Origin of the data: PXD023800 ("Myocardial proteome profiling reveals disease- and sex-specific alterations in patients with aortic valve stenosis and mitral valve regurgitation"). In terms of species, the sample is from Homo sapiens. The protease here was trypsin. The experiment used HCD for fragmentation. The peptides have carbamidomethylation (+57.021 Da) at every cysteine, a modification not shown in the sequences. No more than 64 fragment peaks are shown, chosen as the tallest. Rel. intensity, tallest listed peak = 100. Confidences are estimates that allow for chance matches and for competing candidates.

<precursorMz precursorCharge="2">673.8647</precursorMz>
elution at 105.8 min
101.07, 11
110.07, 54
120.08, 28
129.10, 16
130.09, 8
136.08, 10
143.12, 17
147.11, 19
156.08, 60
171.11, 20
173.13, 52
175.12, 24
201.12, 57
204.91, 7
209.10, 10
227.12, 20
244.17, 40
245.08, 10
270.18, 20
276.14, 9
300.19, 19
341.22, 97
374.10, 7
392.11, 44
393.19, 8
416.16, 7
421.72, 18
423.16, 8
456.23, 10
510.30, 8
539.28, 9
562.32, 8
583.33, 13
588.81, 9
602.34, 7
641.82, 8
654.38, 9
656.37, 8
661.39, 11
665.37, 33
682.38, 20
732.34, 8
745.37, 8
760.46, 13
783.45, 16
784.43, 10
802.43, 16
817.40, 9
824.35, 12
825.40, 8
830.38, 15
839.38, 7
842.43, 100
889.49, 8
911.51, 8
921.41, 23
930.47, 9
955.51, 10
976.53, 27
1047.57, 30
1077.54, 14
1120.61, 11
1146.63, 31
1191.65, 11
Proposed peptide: GIVFQHPEIVAH [very high]
PTMs: none
Monoisotopic mass: 1345.7143 Da
Error: +0.4 ppm
Bonds covered: 7 of 11
Measured neutral mass: 1345.715 Da
Peak identities:
* 156.08 = y1
* 227.12 = y2
* 665.37 = y6
* 802.43 = y7
* 930.47 = y8
* 1077.54 = y9
* 539.28 = y9(2+)
* 588.81 = y10(2+)
* 171.11 = b2
* 270.18 = b3
* 682.38 = b6
* 1120.61 = b10
* 1191.65 = b11
* 209.10 = y2-H2O
* 143.12 = a2
* 654.38 = a6
* 510.30 = int PEIVA
* 101.07 = imm. Q
* 110.07 = imm. H
* 120.08 = imm. F